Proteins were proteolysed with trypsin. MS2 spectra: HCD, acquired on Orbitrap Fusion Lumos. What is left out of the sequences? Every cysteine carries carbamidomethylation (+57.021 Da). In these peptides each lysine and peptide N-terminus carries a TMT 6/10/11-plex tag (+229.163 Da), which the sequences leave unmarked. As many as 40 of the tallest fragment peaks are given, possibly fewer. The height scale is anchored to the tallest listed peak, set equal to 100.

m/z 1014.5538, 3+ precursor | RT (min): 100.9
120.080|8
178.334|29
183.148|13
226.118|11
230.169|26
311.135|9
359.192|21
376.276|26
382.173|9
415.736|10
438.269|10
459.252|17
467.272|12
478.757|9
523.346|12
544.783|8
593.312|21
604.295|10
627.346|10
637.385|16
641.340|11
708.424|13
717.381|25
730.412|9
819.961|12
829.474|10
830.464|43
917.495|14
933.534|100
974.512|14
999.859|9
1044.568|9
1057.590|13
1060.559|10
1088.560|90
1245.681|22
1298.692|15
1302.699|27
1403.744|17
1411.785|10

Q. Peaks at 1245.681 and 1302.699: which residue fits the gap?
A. Measured gap 57.018 versus residue mass 57.021: a match to glycine (G).

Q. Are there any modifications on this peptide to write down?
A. No modification to report.

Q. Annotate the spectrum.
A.
933.534 y6
1088.560 b8
830.464 b5
1302.699 y10
376.276 y1
230.169 whole tag
717.381 b4
1245.681 y9
1403.744 y11
637.385 y3
1298.692 b10
917.495 b6
974.512 b7
708.424 y4
467.272 y6++
523.346 y2
226.118 internal QP
438.269 internal NPLL
604.295 b3
1060.559 a8
1411.785 b11
1044.568 y7-NH3
120.080 imm F

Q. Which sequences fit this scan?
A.
- MENILSGNPLLNLTGPSQPQANFK [0.99]

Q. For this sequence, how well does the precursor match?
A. m/z (calc) = 1014.5547; error = -0.8 ppm.

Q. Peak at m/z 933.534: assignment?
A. m/z 933.534 is y6: the last 6 residues (PQANFK), charge 1+.

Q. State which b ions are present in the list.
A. b3, b4, b5, b6, b7, b8, b10 and b11.

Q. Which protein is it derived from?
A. Spliceosome-associated protein CWC15 homolog (CWC15, Q9P013), residues 160 to 183.